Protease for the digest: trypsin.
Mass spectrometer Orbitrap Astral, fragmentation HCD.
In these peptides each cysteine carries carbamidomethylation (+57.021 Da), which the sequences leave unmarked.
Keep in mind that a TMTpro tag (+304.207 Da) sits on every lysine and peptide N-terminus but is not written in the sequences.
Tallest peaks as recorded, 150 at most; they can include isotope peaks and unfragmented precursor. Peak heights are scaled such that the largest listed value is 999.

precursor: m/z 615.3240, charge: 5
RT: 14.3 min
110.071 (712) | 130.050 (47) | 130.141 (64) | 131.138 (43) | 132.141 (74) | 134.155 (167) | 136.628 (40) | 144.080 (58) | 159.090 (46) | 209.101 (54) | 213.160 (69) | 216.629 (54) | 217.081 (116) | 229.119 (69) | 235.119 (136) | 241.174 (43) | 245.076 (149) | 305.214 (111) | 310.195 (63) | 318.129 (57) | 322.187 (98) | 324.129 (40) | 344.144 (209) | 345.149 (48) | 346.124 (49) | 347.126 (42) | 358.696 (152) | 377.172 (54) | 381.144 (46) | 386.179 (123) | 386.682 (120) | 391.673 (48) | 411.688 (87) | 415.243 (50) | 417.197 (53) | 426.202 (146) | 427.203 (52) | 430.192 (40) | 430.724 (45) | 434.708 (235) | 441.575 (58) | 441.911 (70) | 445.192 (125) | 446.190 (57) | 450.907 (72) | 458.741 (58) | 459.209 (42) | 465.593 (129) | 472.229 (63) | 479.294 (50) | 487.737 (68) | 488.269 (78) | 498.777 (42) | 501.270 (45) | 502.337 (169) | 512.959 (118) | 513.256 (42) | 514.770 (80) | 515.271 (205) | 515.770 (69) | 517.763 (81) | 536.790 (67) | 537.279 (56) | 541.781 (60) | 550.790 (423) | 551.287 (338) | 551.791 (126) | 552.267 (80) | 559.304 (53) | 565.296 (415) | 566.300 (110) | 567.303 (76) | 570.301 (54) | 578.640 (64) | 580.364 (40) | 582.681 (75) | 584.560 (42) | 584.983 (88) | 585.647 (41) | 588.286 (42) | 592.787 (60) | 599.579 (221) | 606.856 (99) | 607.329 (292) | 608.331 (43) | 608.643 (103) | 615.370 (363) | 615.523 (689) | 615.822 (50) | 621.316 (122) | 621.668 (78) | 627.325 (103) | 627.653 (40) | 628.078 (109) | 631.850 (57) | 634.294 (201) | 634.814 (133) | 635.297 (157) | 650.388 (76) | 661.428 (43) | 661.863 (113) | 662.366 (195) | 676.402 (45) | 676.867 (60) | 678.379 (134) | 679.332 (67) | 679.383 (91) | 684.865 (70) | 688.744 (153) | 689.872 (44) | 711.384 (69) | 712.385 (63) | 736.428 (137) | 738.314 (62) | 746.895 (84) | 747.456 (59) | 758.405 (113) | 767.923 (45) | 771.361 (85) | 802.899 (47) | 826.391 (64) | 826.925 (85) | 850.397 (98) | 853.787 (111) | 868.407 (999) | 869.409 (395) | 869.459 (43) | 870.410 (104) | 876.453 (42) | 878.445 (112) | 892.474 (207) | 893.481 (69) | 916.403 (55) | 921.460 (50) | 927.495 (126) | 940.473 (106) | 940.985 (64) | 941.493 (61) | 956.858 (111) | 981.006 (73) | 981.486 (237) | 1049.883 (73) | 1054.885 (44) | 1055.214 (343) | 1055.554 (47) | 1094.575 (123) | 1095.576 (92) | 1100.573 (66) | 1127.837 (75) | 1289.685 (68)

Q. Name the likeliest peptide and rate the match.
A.
  MEIVDHALHALTDEVIIPHSGWER (prob. 99%)

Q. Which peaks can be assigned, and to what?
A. y5 at 634.294, y6 at 771.361, y6 2+ at 386.179, y7 at 868.407, y7 2+ at 434.708, y8 at 981.486, y9 at 1094.575, y11 3+ at 441.575, b2 at 565.296, b3 at 678.379, b5 at 892.474, b6 2+ at 515.271, b7 at 1100.573, b7 2+ at 550.790, b8 2+ at 607.329, b9 3+ at 450.907, b10 2+ at 711.384, b11 2+ at 767.923, b14 2+ at 940.473, b14 3+ at 627.325, y3-H2O at 472.229, y6-H2O 2+ at 377.172, y7-H2O at 850.397, y16-H2O 2+ at 921.460, b7-H2O 2+ at 541.781, b15-H2O 2+ at 981.006, a3 at 650.388, internal-HA at 209.101, internal-IV at 213.160, internal-TD at 217.081, internal-EV at 229.119, internal-PH at 235.119, internal-DE at 245.076, internal-HAL at 322.187, internal-DHA at 324.129, internal-DEV at 344.144, internal-TDE at 346.124, internal-TDEV at 445.192, internal-LTDE at 459.209, Imm-H at 110.071, Imm-W at 159.090, whole tag at 305.214, tag reporter at 130.141, tag reporter at 131.138, tag reporter at 132.141, tag reporter at 134.155, internal-DEV 13C at 345.149, y6 2+ 13C at 386.682, y11 3+ 13C at 441.911, b6 2+ 13C at 515.770, b7 2+ 13C at 551.287, b7 2+ 13C2 at 551.791, b2 13C at 566.300, b2 13C2 at 567.303, y5 13C at 635.297, b3 13C at 679.383, y7 13C at 869.409, y7 13C2 at 870.410, b5 13C at 893.481, y9 13C at 1095.576

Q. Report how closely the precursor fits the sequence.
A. The expected m/z is 615.3237, making the error +0.4 ppm.

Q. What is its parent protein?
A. Catenin delta-1 (CTNND1, O60716), residues 487 to 510.

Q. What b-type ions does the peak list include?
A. b2, b3, b5, b6, b7, b8, b9, b10, b11 and b14.